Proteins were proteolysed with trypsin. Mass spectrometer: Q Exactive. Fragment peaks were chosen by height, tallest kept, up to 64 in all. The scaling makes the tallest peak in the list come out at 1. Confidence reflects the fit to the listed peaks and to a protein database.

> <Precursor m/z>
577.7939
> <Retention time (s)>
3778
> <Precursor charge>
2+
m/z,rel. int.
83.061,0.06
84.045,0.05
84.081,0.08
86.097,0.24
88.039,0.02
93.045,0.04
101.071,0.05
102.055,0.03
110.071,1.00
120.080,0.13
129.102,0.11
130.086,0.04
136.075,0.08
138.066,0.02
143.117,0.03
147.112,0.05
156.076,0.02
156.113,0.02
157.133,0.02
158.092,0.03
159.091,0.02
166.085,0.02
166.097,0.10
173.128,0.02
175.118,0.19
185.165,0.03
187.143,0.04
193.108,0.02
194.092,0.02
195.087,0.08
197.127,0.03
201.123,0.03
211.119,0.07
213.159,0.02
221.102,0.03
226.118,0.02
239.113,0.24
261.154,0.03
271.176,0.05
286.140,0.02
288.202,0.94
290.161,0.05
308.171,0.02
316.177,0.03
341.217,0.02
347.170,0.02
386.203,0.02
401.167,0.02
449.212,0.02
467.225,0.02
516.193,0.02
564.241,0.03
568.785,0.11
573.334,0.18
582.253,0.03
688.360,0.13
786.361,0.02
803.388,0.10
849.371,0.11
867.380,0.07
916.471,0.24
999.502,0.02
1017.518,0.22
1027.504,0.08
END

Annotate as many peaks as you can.
175.118 [y1] | 288.202 [y2] | 573.334 [y5] | 688.360 [y6] | 803.388 [y7] | 916.471 [y8] | 1017.518 [y9] | 239.113 [b2] | 467.225 [b4] | 582.253 [b5] | 867.380 [b8] | 158.092 [y1-NH3] | 271.176 [y2-NH3] | 386.203 [y3-NH3] | 786.361 [y7-NH3] | 999.502 [y9-H2O] | 221.102 [b2-H2O] | 449.212 [b4-H2O] | 564.241 [b5-H2O] | 849.371 [b8-H2O] | 211.119 [a2] | 568.785 [precursor-H2O 2+] | 286.140 [internal-DGL] | 401.167 [internal-LDDG] | 86.097 [immonium L/I] | 88.039 [immonium D] | 110.071 [immonium H]

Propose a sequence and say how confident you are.
HTLDDGLDIR
Confidence in the match: secure, 99%
Other contenders: none close

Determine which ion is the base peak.
m/z 110.071 is labelled immonium H, which refers to the immonium ion of histidine.

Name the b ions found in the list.
b2, b4, b5 and b8.

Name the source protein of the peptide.
CAND1 (MEDL_44298, A0A8S3TDR3), residues 1081 to 1090.

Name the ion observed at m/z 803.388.
At m/z 803.388: y7, corresponding to the last 7 residues (DDGLDIR), charge 1+.